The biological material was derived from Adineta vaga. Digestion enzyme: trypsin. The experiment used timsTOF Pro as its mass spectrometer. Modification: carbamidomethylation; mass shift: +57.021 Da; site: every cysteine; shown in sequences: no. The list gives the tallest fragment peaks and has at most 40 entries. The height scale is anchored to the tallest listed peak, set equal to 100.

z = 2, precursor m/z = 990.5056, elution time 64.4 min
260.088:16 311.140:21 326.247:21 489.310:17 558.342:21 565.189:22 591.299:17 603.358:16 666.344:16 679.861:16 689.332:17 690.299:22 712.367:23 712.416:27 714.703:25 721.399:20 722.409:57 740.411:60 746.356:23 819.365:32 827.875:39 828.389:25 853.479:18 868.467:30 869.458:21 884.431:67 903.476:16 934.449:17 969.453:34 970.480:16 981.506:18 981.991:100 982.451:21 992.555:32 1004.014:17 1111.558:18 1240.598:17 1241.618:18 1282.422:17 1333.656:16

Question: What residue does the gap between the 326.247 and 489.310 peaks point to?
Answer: The peaks are 163.063 apart, matching tyrosine (Y) with residue mass 163.063.

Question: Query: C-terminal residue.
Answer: That is arginine (R).

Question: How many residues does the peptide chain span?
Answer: The peptide is 16 residues long.

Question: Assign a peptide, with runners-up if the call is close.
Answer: IVLYNHEQDFGFTLQR
How sure: high, 99%

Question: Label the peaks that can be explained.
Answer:
m/z 326.247: b3
m/z 489.310: b4
m/z 603.358: b5
m/z 689.332: y11++
m/z 712.416: a6
m/z 721.399: y6
m/z 722.409: b6-H2O
m/z 740.411: b6
m/z 746.356: y12++
m/z 819.365: y13-NH3++
m/z 827.875: y13++
m/z 868.467: y7
m/z 869.458: b7
m/z 884.431: y14++
m/z 981.506: prec-H2O++
m/z 981.991: prec-NH3++
m/z 1111.558: y9
m/z 1240.598: y10
m/z 1241.618: b10-H2O

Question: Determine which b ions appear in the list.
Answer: b3, b4, b5, b6 and b7.

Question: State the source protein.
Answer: PDZ domain-containing protein (EDS130_LOCUS13098, A0A814EEW8, Adineta ricciae), residues 1306 to 1321; number of other genes with the same peptide: 7.